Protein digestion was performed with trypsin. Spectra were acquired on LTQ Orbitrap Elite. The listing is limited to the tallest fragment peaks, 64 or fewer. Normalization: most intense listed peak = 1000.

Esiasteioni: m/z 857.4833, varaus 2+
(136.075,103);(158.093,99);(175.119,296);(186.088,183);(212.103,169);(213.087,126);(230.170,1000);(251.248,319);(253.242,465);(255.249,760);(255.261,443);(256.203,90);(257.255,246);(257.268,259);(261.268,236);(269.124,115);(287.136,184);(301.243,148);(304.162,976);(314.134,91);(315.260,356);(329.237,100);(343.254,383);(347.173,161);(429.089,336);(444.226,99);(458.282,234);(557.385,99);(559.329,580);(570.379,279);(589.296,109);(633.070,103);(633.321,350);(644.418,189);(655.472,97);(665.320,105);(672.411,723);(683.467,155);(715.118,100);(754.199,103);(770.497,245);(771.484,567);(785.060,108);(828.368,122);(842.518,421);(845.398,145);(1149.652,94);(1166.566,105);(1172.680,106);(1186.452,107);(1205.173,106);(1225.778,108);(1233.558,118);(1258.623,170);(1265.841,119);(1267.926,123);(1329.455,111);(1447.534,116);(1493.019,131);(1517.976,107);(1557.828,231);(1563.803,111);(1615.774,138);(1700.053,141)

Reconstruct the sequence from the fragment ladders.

A neutral mass of 1712.952 Da follows from the precursor at m/z 857.4833 with charge 2+.

y ladder (C-terminus first), start = water + proton (19.018):
y1 175.119: +156.101 = R
y2 304.162: +129.043 = E
y(n) 633.321: +329.159 = an open gap
y(n) 845.398: +212.077 = a gap that may be D + P (this step gives no order)
y(n) 1258.623: +413.225 = an open gap
Difference between MH+ and the last y ion: 455.34 = perhaps L/I + L/I, after taking off the terminal +229.16

b series, reading in from the N-terminus, initial value a proton (1.007):
b1 343.254: +342.247 = L/I with the terminal +229.16
b3 570.379: +227.125 = a gap that may be A + R, or L/I + N, or Q + V (this step gives no order)
b4 683.467: +113.088 = L/I
b5 770.497: +87.030 = S

Across the two ladders, b 343.254 to the complement of y 1258.623: 113.09 = L/I
Across the two ladders, b 570.379 to the complement of y 1258.623: 114.04 = N
Across the two ladders, b 770.497 to the complement of y 845.398: 99.07 = V

Reading, N- to C-terminus: (+229.16)-LLNLSV<gap 212.077><gap 329.159>ER (unresolved stretches are given as masses). L = Leu or Ile.

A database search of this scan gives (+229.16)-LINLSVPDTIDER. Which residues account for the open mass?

212.077: PD, 212.080 by calculation
329.159: TID, 329.159 by calculation
Calculated mass 1712.951 Da; observed 1712.952 Da.

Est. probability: 99%
Peak labels:
* 158.09 = y1-NH3
* 175.12 = y1
* 230.17 = tag ion
* 287.14 = y2-NH3
* 304.16 = y2
* 314.13 = internal-PDT
* 315.26 = a1
* 343.25 = b1
* 570.38 = b3
* 633.32 = y5
* 655.47 = a4
* 683.47 = b4
* 770.50 = b5
* 828.37 = y7-NH3
* 845.40 = y7
* 1258.62 = y11